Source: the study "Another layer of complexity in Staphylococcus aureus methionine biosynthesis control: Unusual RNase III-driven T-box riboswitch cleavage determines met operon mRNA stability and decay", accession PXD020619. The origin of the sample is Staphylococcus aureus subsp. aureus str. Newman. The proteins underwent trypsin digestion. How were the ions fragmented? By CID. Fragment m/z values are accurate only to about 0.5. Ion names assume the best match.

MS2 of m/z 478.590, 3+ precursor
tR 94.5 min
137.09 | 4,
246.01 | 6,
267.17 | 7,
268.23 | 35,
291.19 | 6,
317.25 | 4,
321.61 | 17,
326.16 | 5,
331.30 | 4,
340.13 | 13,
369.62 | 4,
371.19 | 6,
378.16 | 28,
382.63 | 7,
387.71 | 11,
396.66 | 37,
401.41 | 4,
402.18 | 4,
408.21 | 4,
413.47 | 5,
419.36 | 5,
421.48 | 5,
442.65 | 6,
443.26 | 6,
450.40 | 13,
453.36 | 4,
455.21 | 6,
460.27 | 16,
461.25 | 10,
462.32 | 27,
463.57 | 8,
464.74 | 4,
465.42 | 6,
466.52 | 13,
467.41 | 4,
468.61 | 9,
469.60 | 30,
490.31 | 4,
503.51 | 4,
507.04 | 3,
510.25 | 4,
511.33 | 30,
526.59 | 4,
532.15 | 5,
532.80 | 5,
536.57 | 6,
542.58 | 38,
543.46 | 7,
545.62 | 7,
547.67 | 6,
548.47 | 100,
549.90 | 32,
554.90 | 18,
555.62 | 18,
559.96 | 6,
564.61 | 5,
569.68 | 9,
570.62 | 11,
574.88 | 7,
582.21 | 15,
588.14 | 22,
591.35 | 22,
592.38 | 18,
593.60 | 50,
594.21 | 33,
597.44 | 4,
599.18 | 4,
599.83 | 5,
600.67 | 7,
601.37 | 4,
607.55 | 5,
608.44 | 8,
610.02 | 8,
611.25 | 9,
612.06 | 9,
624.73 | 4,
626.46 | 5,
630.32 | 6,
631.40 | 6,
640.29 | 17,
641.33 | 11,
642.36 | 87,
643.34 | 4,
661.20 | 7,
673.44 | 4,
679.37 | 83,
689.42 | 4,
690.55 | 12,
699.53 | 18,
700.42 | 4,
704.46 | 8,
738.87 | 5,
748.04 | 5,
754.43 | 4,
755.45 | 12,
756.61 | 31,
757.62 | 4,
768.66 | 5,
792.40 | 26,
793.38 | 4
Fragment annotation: 268.23 is y2+; 511.33 is y4+; 642.36 is y5+; 755.45 is y6+; 378.16 is y6++; 679.37 is b6+; 340.13 is b6++; 792.40 is b7+; 396.66 is b7++; 462.32 is b8++; 640.29 is b11++; 387.71 is b7-H2O++; 643.34 is y5+ M+1; 793.38 is b7+ M+1
Proposed peptide: LHIDEALMNELK(+8.01)
Estimated confidence: firm, 99%
Modified residues: a heavy SILAC label on K12
Intensity explained: 32%
Bond coverage: 5 of 11
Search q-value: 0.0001
Protein's organism: Staphylococcus aureus
Observed mass: 1432.748 Da